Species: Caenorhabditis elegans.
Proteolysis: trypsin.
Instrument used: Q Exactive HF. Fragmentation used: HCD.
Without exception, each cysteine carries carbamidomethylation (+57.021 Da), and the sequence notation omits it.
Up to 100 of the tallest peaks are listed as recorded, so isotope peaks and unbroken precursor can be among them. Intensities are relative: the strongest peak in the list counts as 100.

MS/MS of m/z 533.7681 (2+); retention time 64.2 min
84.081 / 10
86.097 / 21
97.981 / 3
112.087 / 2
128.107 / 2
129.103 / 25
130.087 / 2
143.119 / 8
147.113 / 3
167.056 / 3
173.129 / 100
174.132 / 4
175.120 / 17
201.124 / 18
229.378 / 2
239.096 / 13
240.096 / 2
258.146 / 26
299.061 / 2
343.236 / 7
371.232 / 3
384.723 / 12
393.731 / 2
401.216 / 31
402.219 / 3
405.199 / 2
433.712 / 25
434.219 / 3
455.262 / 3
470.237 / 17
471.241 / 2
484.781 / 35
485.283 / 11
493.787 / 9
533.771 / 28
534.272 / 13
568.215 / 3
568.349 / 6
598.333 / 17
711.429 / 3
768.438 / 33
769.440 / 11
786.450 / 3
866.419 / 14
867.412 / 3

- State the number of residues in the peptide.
  Length: 9 residues.

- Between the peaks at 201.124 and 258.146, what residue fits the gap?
  Between the peaks lies a gap of 57.022, matching glycine (G), for which the residue mass is 57.021.

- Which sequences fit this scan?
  {"SIGLKS(ph)PER": "99%"}

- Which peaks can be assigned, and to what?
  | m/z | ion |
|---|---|
| 84.081 | immonium K-NH3 |
| 86.097 | immonium L/I |
| 112.087 | immonium R-NH3 |
| 173.129 | a2 |
| 174.132 | a2 M+1 |
| 175.120 | y1 |
| 201.124 | b2 |
| 258.146 | b3 |
| 343.236 | a4 |
| 371.232 | b4 |
| 384.723 | y7-H3PO4(2+) |
| 401.216 | y3 |
| 402.219 | y3 M+1 |
| 405.199 | y6(2+) |
| 433.712 | y7(2+) |
| 470.237 | y4-H3PO4 |
| 471.241 | y4-H3PO4 M+1 |
| 484.781 | precursor-H3PO4(2+) |
| 485.283 | precursor-H3PO4(2+) M+1 |
| 533.771 | precursor(2+) |
| 534.272 | precursor(2+) M+1 |
| 568.215 | y4 |
| 568.349 | b6-H3PO4 |
| 598.333 | y5-H3PO4 |
| 768.438 | y7-H3PO4 |
| 769.440 | y7-H3PO4 M+1 |
| 866.419 | y7 |

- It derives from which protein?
  CBF1-interacting co-repressor CIR N-terminal domain-containing protein (cir-1, G5EBE3), residues 392 to 400.